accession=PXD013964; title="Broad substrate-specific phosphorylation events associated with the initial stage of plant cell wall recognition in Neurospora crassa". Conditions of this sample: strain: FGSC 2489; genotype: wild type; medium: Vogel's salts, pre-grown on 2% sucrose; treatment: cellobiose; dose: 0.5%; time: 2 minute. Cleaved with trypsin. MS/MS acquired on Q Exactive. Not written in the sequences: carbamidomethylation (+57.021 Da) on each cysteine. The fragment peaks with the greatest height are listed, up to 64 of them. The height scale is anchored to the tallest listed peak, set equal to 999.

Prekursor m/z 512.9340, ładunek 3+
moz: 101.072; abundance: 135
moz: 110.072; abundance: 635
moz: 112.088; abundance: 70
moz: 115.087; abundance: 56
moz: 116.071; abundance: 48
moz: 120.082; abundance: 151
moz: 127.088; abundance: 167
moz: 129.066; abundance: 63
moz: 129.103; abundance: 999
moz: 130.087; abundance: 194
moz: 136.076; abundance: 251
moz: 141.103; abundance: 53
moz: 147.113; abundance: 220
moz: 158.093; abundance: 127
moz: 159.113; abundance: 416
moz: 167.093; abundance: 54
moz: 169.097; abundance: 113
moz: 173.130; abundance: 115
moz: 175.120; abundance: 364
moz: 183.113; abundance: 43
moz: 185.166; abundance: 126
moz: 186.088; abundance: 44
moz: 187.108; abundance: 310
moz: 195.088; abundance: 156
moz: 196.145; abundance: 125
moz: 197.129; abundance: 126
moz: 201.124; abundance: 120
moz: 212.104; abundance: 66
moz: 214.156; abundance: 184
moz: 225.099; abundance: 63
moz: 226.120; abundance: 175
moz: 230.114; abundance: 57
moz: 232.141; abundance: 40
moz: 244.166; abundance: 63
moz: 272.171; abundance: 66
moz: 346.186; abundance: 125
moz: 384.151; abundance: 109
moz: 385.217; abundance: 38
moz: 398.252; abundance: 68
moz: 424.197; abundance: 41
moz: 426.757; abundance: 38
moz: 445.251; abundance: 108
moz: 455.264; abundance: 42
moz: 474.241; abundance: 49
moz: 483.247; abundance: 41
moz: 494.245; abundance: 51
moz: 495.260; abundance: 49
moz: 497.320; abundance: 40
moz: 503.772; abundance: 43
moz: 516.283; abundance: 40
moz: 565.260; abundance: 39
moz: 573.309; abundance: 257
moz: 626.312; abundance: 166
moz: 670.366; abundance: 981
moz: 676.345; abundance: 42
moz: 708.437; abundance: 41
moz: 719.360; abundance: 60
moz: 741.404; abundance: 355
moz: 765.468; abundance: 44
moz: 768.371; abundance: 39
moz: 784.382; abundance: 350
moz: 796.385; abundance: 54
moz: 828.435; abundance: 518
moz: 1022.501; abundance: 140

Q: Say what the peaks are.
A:
m/z 175.12: y1
m/z 232.14: y2
m/z 346.19: y3
m/z 445.25: y4
m/z 516.28: y5
m/z 573.31: y6
m/z 670.37: y7
m/z 741.40: y8
m/z 828.44: y9
m/z 483.25: y10^2
m/z 1022.50: y11
m/z 626.31: y13^2
m/z 719.36: y15^2
m/z 187.11: b2
m/z 796.39: b8
m/z 158.09: y1-17
m/z 169.10: b2-18
m/z 474.24: b10-17^2
m/z 159.11: a2
m/z 129.07: int GA
m/z 167.09: int GH-28
m/z 173.13: int VT-28
m/z 183.11: int VT-18
m/z 186.09: int QG
m/z 195.09: int GH
m/z 201.12: int VT
m/z 212.10: int TQ-18
m/z 225.10: int HS
m/z 226.12: int APG
m/z 230.11: int TQ
m/z 101.07: imm(Q)
m/z 110.07: imm(H)
m/z 112.09: imm(R-17)

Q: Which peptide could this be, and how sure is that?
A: VSVTQGHSAPGAVNGR (0.99)

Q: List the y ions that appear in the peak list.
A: y1, y2, y3, y4, y5, y6, y7, y8, y9, y10, y11, y13 and y15.

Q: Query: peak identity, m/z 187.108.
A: The ion b2 gives the peak at m/z 187.108; it corresponds to the first 2 residues (VS), charge 1+.

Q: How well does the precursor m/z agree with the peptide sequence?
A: Since the calculated m/z is 512.9341, the error works out to -0.2 ppm.

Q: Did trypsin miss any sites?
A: No, none.